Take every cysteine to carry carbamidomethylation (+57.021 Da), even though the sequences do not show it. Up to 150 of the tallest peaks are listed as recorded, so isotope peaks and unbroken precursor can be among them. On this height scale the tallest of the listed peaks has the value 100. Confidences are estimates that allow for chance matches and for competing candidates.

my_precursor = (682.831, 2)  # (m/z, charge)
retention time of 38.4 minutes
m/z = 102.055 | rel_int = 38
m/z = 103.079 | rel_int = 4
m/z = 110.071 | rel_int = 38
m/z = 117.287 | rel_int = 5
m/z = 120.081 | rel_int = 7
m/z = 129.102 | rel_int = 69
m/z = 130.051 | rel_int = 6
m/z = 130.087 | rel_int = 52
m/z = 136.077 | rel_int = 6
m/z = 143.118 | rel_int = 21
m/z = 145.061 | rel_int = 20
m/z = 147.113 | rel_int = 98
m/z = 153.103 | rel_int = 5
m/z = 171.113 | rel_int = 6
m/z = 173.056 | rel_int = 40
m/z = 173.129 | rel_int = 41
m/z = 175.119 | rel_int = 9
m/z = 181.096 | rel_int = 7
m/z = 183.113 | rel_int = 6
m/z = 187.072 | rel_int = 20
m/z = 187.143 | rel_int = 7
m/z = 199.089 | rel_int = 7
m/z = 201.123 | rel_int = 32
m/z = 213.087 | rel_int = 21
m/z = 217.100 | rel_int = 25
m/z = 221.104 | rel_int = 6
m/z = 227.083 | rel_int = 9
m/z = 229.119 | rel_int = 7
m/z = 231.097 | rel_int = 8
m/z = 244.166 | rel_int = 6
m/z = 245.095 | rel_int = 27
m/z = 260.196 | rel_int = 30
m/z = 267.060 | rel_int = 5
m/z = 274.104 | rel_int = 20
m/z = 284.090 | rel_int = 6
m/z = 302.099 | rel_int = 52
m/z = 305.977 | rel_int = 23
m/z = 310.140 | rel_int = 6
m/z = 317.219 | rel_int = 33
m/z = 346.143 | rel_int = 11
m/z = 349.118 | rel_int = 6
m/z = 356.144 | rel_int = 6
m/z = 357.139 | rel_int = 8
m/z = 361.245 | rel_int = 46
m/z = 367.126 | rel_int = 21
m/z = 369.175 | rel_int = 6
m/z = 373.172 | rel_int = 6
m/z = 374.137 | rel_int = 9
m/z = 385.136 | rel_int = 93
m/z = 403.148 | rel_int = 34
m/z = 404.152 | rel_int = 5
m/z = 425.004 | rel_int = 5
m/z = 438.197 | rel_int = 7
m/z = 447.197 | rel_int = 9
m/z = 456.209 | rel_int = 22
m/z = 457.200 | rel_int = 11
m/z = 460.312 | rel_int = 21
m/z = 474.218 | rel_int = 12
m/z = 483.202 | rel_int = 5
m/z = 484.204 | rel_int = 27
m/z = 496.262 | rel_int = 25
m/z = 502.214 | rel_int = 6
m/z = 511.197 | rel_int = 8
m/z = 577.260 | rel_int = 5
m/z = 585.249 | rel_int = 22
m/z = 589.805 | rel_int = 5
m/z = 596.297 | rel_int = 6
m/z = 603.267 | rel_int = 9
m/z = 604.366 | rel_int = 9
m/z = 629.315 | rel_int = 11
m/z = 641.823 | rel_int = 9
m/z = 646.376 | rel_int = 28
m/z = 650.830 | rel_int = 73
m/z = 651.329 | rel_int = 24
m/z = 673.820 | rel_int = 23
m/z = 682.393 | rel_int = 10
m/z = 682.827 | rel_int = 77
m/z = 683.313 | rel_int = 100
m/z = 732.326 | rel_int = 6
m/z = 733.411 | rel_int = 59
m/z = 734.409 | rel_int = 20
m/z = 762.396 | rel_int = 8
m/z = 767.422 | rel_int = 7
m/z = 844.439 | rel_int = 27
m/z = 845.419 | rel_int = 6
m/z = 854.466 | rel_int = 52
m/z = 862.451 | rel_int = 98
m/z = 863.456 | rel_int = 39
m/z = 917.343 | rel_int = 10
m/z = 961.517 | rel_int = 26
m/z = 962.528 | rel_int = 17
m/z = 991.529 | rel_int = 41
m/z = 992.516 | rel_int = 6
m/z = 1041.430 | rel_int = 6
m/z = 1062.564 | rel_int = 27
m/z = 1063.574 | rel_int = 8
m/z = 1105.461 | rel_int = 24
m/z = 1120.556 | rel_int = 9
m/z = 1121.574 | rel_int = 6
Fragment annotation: [(147.113, "y1 +K"), (260.196, "y2 +L"), (317.219, "y3 +G"), (604.366, "y6 +SSL"), (767.422, "y7 +Y"), (854.466, "y8 +S"), (991.529, "y9 +H"), (496.262, "y9 2+"), (1120.556, "y10 +E"), (596.297, "y11 2+ +A"), (245.095, "b2 +[Delta:H(2)C(2)]-M[Oxidation]A"), (374.137, "b3 +E"), (511.197, "b4 +H"), (1105.461, "b10"), (129.102, "y1-H2O"), (130.087, "y1-NH3"), (181.096, "b2-CH4SO"), (227.083, "b2-H2O"), (310.140, "b3-CH4SO"), (447.197, "b4-CH4SO"), (917.343, "b8-H2O"), (217.100, "a2"), (346.143, "a3"), (483.202, "a4"), (650.830, "precursor-CH4SO 2+"), (673.820, "precursor-H2O 2+"), (682.827, "precursor 2+"), (102.055, "imm E"), (110.071, "imm H"), (136.077, "imm Y"), (651.329, "precursor-CH4SO 2+ M+1")]
Ranked matches:
#1 [Delta:H(2)C(2)]-M[Oxidation]AEHSYSSLGLK | likely
Measured neutral mass: 1363.647 Da
Probable co-eluting peptide: DGETVESGEVTIK, 2+, precursor 682.33. Ions: b2 173.056, b3 302.099, y3 361.245, b4 403.148, y4 460.312, b5 502.214, y6 646.376, y7 733.411, y8 862.451, y9 961.517, y10 1062.564

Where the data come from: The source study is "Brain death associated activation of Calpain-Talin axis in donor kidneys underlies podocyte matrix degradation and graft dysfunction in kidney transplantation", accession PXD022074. The sample analysed here came from Homo sapiens. Sample details: run type: fraction series; material: kidney cortex biopsy, pooled; fraction: gel slice 12. For digestion, trypsin was used. Data were collected on Q Exactive HF.